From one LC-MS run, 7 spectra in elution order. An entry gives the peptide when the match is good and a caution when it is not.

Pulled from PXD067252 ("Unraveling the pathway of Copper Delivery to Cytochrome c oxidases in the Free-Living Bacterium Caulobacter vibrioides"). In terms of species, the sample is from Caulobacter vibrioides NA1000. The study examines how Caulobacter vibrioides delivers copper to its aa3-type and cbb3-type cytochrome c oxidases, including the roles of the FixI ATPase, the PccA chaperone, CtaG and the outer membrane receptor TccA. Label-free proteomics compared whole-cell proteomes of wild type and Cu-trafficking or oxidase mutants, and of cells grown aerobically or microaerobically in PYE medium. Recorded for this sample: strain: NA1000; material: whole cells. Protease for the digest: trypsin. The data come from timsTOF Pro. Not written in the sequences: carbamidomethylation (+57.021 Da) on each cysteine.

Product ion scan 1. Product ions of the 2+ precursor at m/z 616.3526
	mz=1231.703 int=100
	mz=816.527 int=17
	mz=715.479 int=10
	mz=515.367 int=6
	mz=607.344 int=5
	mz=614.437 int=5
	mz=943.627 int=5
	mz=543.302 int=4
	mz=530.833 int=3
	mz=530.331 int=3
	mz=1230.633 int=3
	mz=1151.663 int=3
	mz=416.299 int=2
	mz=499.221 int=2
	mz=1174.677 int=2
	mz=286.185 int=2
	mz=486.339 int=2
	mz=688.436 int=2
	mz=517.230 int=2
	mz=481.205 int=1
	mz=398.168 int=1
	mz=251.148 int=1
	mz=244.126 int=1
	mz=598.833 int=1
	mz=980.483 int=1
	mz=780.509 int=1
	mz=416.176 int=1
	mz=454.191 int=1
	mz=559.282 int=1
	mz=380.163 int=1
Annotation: 286.185: y2-NH3 | 398.168: b4-H2O | 416.176: b4 | 416.299: y3 | 499.221: b5-H2O | 515.367: y4 | 517.230: b5 | 530.331: y9++ | 530.833: y9++ 13C | 543.302: b10++ | 607.344: precursor-H2O++ | 614.437: y5 | 715.479: y6 | 816.527: y7 | 1174.677: y10 | 1231.703: precursor
Rank 1: GDDKTTVVLRK 90% or DGDKTTVVLRK 10%
More than one peptide fits the precursor and some of the fragments.
Formula: C52H94N16O18
Protein: Endolytic murein transglycosylase (mltG, A0A0H3C7B6)

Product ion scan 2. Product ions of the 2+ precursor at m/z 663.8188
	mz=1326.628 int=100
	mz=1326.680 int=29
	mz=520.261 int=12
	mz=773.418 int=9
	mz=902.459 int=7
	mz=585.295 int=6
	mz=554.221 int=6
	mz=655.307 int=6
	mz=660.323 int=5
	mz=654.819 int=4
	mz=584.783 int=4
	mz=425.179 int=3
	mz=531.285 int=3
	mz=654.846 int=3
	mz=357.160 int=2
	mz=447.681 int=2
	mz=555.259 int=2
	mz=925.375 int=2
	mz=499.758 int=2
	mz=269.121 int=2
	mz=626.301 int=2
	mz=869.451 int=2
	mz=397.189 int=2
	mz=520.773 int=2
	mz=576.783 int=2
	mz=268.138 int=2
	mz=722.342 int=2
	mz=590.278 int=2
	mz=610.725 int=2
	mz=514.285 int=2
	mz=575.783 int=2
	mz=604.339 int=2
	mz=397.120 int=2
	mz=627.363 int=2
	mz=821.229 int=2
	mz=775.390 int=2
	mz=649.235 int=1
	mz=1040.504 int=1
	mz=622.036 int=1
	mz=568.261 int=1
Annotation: no assignments
Rank 1: unknown

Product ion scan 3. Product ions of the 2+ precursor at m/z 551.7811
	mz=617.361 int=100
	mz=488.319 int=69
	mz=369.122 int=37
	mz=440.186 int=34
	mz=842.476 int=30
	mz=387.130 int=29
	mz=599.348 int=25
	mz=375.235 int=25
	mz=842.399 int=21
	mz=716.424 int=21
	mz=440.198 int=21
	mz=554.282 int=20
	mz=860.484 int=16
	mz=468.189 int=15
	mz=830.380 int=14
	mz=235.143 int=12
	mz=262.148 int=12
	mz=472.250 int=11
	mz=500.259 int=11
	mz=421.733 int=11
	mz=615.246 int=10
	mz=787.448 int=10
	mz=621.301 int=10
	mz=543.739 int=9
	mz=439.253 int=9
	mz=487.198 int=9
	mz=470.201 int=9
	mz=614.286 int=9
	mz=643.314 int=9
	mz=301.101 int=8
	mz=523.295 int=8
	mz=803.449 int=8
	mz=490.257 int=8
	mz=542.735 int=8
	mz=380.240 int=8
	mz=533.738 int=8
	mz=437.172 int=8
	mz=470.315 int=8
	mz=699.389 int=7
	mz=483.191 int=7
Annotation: no assignments
Rank 1: no reliable match

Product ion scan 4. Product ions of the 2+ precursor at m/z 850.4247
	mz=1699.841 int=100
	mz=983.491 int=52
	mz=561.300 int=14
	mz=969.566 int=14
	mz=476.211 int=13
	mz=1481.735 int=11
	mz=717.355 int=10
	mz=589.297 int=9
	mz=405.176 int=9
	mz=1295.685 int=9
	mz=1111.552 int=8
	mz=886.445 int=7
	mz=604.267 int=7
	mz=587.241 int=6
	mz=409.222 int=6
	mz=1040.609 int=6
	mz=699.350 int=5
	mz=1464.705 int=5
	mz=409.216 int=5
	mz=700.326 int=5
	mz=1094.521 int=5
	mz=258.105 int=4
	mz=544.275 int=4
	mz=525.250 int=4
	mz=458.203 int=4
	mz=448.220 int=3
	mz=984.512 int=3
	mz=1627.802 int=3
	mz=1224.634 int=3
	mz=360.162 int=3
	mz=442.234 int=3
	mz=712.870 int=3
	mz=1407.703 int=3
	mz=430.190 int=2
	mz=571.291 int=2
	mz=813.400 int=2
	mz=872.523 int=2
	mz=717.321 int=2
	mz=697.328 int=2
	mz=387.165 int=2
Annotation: 387.165: b4-H2O | 405.176: b4 | 448.220: a5 | 458.203: b5-H2O | 476.211: b5 | 571.291: b6-H2O | 589.297: b6 | 1094.521: y11-NH3 | 1111.552: y11 | 1224.634: y12 | 1295.685: y13 | 1464.705: y15-NH3 | 1481.735: y15 | 1699.841: precursor
Rank 1: AFDAALPPGLDDAEAAR 70%

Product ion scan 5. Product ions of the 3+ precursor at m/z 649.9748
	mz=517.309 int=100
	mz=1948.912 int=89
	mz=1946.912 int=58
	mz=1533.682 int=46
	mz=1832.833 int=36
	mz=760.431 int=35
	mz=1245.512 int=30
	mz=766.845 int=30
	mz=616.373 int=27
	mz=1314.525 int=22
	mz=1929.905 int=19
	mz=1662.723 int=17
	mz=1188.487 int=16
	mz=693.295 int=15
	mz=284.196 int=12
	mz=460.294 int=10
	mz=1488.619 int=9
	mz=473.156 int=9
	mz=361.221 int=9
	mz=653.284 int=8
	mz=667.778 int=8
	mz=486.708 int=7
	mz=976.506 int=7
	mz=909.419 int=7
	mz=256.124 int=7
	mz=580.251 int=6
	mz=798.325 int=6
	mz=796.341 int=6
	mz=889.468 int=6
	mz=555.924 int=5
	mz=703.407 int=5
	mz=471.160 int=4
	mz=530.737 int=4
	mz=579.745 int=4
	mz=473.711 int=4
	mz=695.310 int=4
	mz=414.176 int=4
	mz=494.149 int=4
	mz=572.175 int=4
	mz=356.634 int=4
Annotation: no assignments
Rank 1: no peptide assigned

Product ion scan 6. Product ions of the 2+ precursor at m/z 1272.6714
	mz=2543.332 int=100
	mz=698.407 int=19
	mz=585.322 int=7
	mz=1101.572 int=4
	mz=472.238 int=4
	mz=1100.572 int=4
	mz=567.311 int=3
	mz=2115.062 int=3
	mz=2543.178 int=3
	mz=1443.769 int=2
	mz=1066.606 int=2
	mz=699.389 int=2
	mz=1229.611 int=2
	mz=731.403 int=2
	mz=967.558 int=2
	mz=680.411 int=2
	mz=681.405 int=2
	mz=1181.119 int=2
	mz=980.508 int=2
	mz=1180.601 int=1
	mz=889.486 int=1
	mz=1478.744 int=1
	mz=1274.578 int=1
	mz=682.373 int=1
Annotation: no assignments
Rank 1: none found
Part of the spectrum fits: IASAEILPTAVFTEPNTGSDLGALR, 2+, precursor 1272.17. Ions: 472.238: b5 | 585.322: b6 | 698.407: b7 | 731.403: y7 | 1100.572: y11 | 1229.611: y12 | 1443.769: b14

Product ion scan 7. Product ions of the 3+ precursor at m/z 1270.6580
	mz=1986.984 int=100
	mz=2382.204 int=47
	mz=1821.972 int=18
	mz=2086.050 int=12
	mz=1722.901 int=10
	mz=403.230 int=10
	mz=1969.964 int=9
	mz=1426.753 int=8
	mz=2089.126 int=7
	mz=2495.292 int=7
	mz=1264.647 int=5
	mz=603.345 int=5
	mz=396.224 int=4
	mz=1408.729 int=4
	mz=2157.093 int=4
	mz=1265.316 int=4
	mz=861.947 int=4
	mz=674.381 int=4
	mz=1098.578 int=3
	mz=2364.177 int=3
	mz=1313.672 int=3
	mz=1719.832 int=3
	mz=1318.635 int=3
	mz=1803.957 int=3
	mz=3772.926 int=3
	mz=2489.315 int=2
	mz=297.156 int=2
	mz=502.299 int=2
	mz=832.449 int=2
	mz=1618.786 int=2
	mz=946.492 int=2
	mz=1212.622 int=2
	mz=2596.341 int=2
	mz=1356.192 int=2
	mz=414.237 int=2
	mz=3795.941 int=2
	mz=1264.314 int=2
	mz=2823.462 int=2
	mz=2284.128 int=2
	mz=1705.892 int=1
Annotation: no assignments
Rank 1: no confident match
Part of the spectrum fits: ASGVVNTENLLNTLPQAVPGITSNVNNGSNGTATVDLR, 3+, precursor 1269.99. Ions: 403.230: y3 | 414.237: b5 | 502.299: y4 | 603.345: y5 | 674.381: y6 | 832.449: y8 | 946.492: y9 | 1098.578: b11 | 1212.622: b12 | 1313.672: b13 | 1318.635: y13 | 1426.753: b14 | 1618.786: y16 | 1719.832: y17 | 1722.901: b17 | 1821.972: b18 | 1986.984: y20 | 2086.050: y21 | 2089.126: b21 | 2157.093: y22 | 2382.204: y24 | 2495.292: y25 | 2596.341: y26 | 2823.462: y28